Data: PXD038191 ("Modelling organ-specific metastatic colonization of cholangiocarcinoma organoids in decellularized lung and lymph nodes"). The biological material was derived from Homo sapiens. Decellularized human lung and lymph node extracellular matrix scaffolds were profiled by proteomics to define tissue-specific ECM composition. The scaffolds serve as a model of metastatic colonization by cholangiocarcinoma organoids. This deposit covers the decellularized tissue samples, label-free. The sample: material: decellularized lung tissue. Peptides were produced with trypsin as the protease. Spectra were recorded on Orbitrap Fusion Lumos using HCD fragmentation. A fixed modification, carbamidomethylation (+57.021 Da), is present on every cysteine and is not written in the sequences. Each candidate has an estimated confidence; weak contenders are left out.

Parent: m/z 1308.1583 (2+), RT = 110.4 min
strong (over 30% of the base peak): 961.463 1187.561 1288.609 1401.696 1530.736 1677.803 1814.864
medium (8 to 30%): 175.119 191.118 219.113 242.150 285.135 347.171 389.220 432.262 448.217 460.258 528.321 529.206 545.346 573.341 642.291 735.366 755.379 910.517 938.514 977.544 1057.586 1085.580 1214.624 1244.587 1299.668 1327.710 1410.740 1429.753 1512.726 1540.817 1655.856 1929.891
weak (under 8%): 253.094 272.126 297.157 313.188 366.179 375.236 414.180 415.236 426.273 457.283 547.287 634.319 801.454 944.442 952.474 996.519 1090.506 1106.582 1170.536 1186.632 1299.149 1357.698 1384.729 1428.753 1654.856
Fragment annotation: y1 +R (175.119), y3 +GD (347.171), y4 +T (448.217), y5 +V (547.287), y6 +S (634.319), y7 +T (735.366), y9 +PE (961.463), y10 +E (1090.506), y11 +P (1187.561), y12 +T (1288.609), y13 +I (1401.696), y14 +E (1530.736), y15 +F (1677.803), y16 +H (1814.864), y17 +D (1929.891), b2 +AF (219.113), b4 +LG (389.220), b5 +A (460.258), b6 +L (573.341), b8 +LD (801.454), b9 +H (938.514), b10 +F (1085.580), b11 +E (1214.624), b12 +I (1327.710), b13 +T (1428.753), b15 +PE (1654.856), y9-17 (944.442), y11-17 (1170.536), y14-18 (1512.726), b13-18 (1410.740), a2 (191.118), a5 (432.262), a6 (545.346), a9 (910.517), a10 (1057.586), a11 (1186.632), parent-18^2 (1299.149), int(LGA) (242.150), int(DH) (253.094), int(HF) (285.135), int(LDH) (366.179), int(HFE) (414.180), int(DHFE) (529.206), b13 isotope (1429.753), b15 isotope (1655.856)
Putative peptide: AFLGALLDHFEITPEPETSVTGDR
Estimated confidence: secure
Monoisotopic mass: 2614.2915 Da
Mass error: +4.0 ppm
Explained intensity: 85%
Bond coverage: 19 of 23
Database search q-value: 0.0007
Source protein: Collagen alpha-6(VI) chain (COL6A6, A6NMZ7)
Observed mass: 2614.302 Da